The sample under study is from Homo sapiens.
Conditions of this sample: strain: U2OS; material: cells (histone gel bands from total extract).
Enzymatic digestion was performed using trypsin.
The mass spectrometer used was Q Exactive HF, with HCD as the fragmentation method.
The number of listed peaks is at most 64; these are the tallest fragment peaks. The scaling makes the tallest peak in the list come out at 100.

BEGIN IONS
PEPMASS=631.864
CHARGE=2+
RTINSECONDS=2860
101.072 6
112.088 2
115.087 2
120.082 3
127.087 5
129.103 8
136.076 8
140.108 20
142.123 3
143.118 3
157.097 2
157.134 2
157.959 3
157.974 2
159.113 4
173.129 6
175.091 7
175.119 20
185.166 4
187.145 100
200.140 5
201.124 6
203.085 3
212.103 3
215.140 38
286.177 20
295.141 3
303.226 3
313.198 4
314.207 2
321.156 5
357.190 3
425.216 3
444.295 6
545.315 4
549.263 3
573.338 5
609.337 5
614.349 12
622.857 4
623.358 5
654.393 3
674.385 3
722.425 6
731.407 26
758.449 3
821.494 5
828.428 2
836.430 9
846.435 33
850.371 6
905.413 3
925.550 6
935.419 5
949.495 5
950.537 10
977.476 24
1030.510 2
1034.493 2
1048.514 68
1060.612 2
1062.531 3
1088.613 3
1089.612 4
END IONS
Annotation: 175.119: y1, 609.337: y4, 722.425: y5, 821.494: y6, 950.537: y7, 157.097: b2, 313.198: b3, 654.393: b6, 925.550: b8, 1088.613: b9, 321.156: y2-NH3, 1089.612: y8-NH3, 545.315: y8-NH3²⁺, 425.216: b4-NH3, 129.103: a2, 1060.612: a9, 622.857: precursor-H2O²⁺, 623.358: precursor-NH3²⁺, 112.088: immonium R-NH3, 136.076: immonium Y
Possible peptides:
#1 GVREVLSK(prop)YR (fairly high)
Mods: propionylation on K8 | Elemental formula: C56H95N17O16 | Monoisotopic mass: 1261.7143 Da | Share of listed intensity explained: 19% | Cleavages seen: 7 of 9 | Source protein: Bystin (BYSL, Q13895) | Location: 187-196 | Organism: Homo sapiens | Observed mass: 1261.713 Da | Residues the ladder does not order: G1-V2, S7-K8